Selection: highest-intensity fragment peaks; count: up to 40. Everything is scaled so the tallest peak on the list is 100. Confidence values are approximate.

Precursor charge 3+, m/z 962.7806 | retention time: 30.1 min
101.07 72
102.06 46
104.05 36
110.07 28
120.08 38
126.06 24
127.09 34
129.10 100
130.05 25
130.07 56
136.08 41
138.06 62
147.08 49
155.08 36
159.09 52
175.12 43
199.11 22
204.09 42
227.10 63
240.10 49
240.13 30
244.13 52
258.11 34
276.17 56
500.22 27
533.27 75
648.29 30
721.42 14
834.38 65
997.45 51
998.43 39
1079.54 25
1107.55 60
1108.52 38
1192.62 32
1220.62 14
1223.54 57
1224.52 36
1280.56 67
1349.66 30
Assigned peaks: 175.12 = y1 +R, 276.17 = y2 +T, 533.27 = y4 +QE, 648.29 = y5 +D, 834.38 = y6 +W, 997.45 = y7 +Y, 1223.54 = y9 +PE, 1280.56 = y10 +G, 240.13 = b2 +[Gln->pyro-Glu]-QK, 500.22 = b4 +ME, 1107.55 = b9, 1220.62 = b10 +I, 1349.66 = b11 +E, 1079.54 = a9, 127.09 = internal GP-CO, 155.08 = internal GP, 199.11 = internal EP-CO, 227.10 = internal EP, 240.10 = internal EQ-H2O, 258.11 = internal EQ, 721.42 = internal PRAPWI, 101.07 = imm(Q), 102.06 = imm(E), 104.05 = imm(M), 136.08 = imm(Y), 159.09 = imm(W)
Interpretation: [Gln->pyro-Glu]-QKMEPRAPWIEQEGPEYWDQETR - 99%
Elemental formula: C128H184N34O41S | Calculated monoisotopic mass: 2885.3079 Da | Mass error: +4.2 ppm | Cleavages seen: 13 of 22 | Observed mass: 2885.320 Da

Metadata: Source organism: Homo sapiens. Conditions of this sample: strain: EBV-transformed B-lymphoblastoid cell line; material: cells; medium: RPMI with 10% fetal calf serum; extract: HLA-DQ bound peptides, anti-DQ affinity purification and acid elution; method: nano-LC C18, Q Exactive data-dependent acquisition, positive mode. Ion dissociation was performed by HCD.